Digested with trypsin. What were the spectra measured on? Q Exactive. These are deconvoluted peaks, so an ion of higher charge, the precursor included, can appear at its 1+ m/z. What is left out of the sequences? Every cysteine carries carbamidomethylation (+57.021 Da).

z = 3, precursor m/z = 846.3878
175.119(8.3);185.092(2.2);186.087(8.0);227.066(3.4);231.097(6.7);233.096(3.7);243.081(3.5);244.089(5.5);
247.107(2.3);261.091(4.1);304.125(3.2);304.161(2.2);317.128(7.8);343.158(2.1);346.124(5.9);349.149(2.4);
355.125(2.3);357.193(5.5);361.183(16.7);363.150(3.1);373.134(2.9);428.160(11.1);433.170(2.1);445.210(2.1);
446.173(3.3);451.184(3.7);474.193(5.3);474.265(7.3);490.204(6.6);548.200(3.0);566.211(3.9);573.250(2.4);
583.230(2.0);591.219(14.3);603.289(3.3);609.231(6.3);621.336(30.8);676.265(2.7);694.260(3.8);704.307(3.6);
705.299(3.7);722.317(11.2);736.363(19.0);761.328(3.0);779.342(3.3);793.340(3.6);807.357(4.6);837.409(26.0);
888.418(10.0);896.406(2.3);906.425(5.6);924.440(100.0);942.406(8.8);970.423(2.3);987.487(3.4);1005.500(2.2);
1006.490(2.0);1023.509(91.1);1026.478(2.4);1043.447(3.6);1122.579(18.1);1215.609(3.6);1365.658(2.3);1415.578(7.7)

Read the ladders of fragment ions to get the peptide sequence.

Taking the precursor at m/z 846.3878 with its charge of 3+, we get a neutral mass of 2536.142 Da.

From a start of water plus a proton (19.018), the y ions read from the C-terminal end:
y1 175.119: +156.101 = R
y2 304.161: +129.042 = E
y3 361.183: +57.022 = G
y4 474.265: +113.082 = L/I
y5 621.336: +147.071 = F
y6 736.363: +115.027 = D
y7 837.409: +101.046 = T
y8 924.440: +87.031 = S
y9 1023.509: +99.069 = V
y10 1122.579: +99.070 = V
y12 1365.658: +243.079 = a gap that could be D + Q, or E + N
Subtracting the last y ion from MH+: 1171.49 = an unassigned stretch

In the b series, reading runs from the N-terminus and begins at a proton (1.007):
b2 261.091: +260.084 = a gap that could be E + M
b4 446.173: +185.082 = a gap that could be A + N, or G + Q
b5 609.231: +163.058 = Y
b6 722.317: +113.086 = L/I
b7 779.342: +57.025 = G
b8 942.406: +163.064 = Y
b9 1043.447: +101.041 = T
b? 1415.578: +372.131 = an unassigned stretch

Between the cleavages of b 1043.447 and y 1365.658, by the precursor mass: 129.05 = E

Together the steps give <260.084><185.082>YLGYTE<243.079>VVSTDFLGER, with each open stretch written as its mass. L = Leu or Ile.

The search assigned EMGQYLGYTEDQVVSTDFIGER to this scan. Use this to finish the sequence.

EM accounts for the 260.084 gap (calc. 260.083).
GQ accounts for the 185.082 gap (calc. 185.080).
DQ accounts for the 243.079 gap (calc. 243.086).
The peptide's calculated mass is 2536.143 Da.

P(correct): 99%
Annotated peaks: 924.440 (y8), 1023.509 (y9), 621.336 (y5), 837.409 (y7), 736.363 (y6), 1122.579 (y10), 361.183 (y3), 591.219 (b5-H2O), 722.317 (b6), 428.160 (b4-H2O), 942.406 (b8), 175.119 (y1), 186.087 (internal GQ), 317.128 (internal MGQ), 1415.578 (b12), 474.265 (y4), 231.097 (internal TE), 609.231 (b5), 346.124 (internal TED), 906.425 (y8-H2O), 261.091 (b2), 451.184 (internal GYTE), 233.096 (a2), 1043.447 (b9), 704.307 (b6-H2O), 243.081 (b2-H2O), 779.342 (b7), 446.173 (b4), 761.328 (b7-H2O), 373.134 (internal EDQ), 349.149 (internal GQY), 355.125 (internal EDQ-H2O), 1365.658 (y12), 1005.500 (y9-H2O), 304.161 (y2), 1006.490 (y9-NH3)